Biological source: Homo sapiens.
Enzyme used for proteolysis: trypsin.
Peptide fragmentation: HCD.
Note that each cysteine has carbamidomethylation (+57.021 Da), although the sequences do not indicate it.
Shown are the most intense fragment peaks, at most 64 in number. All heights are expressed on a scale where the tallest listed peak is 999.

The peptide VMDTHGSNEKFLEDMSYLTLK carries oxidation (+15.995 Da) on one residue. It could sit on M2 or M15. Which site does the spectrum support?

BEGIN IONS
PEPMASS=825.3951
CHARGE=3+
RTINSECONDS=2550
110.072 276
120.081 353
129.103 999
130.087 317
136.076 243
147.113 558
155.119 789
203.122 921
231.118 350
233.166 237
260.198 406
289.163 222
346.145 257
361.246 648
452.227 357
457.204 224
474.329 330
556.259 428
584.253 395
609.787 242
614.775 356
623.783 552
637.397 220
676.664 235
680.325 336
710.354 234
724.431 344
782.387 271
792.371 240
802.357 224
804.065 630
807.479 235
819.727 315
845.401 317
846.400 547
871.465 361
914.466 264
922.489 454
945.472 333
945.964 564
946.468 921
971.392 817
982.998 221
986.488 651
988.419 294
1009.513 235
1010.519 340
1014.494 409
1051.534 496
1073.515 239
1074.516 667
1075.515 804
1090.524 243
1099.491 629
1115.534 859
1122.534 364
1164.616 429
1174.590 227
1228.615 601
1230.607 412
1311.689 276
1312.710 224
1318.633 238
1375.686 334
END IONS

The modification is on M15: VMDTHGSNEKFLEDM(ox)SYLTLK. Localization to M15 is in line with b9 at 971.392, y8 at 986.488 and y9 at 1115.534; localization to M2 is not.

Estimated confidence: 99%
What each peak is: 110.072 -> imm H; 120.081 -> imm F; 129.103 -> y1-H2O; 130.087 -> y1-NH3; 136.076 -> imm Y; 147.113 -> y1; 203.122 -> a2; 231.118 -> b2; 260.198 -> y2; 346.145 -> b3; 361.246 -> y3; 474.329 -> y4; 556.259 -> a5; 584.253 -> b5; 614.775 -> b11-H2O 2+; 623.783 -> b11 2+; 637.397 -> y5; 680.325 -> b12 2+; 724.431 -> y6; 792.371 -> y20 3+; 802.357 -> b14 2+; 804.065 -> precursor-CH4SO 3+; 871.465 -> y7; 922.489 -> y8-CH4SO; 945.964 -> y16 2+; 946.468 -> y16 2+ M+1; 971.392 -> b9; 986.488 -> y8; 1014.494 -> y17 2+; 1051.534 -> y9-CH4SO; 1099.491 -> b10; 1115.534 -> y9; 1122.534 -> y19 2+; 1164.616 -> y10-CH4SO; 1228.615 -> y10; 1311.689 -> y11-CH4SO; 1375.686 -> y11